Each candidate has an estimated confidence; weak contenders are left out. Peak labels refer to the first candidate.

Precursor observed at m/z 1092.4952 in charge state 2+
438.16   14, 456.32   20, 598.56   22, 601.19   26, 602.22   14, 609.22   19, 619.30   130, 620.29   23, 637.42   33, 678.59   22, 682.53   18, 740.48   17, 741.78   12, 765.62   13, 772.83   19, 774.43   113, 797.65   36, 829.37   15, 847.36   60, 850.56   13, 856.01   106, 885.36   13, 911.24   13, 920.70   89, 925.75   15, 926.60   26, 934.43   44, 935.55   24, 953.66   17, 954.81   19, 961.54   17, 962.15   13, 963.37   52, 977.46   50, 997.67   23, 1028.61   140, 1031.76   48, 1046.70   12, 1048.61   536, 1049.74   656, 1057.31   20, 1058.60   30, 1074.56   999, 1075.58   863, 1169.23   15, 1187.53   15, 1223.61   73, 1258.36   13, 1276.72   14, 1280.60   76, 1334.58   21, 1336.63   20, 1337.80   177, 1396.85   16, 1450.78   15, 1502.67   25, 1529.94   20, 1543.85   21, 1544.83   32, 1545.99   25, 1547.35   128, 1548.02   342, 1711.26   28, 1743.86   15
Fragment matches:
456.32	b4-H2O
619.30	b5-H2O
637.42	b5
682.53	y5
774.43	y14++
797.65	y6
856.01	y15++
926.60	y7
961.54	b9
997.67	y8
1058.60	b10
1223.61	y10
1280.60	y11
1337.80	y12
1502.67	b14
1548.02	y14
Candidate sequences:
#1 EESQYPLGGPEAEDQMLER[Label:13C(6)] (prob. 99%)
Molecular formula: C85[13C]6H140N24O36S
Theoretical neutral mass: 2182.9784 Da
Precursor mass error: -1.2 ppm
Matched intensity: 22%
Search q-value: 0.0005
Protein match: Nestin (Nes, Q6P5H2)
Measured neutral mass: 2182.976 Da
Residues the ladder does not order: E1-Q4, P6-L7, Q15-R19

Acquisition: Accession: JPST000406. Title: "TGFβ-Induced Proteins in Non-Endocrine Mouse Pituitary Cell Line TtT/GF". The sample material stems from Mus musculus. TtT/GF cells SILAC-labelled (light Arg/Lys vs 13C6 Arg/Lys); vehicle (light) mixed with TGFβ or SB431542 (heavy) samples; proteins fractionated into about 24 fractions; LC-MS/MS on LTQ Orbitrap. Experimental condition: strain: TtT/GF; material: cultured cells; silac mix: vehicle (light) and TGFβ (heavy); fraction: fraction 1. For digestion, trypsin was used. Instrument = LTQ Orbitrap. Low-resolution MS/MS; allow 0.5 m/z on fragment masses.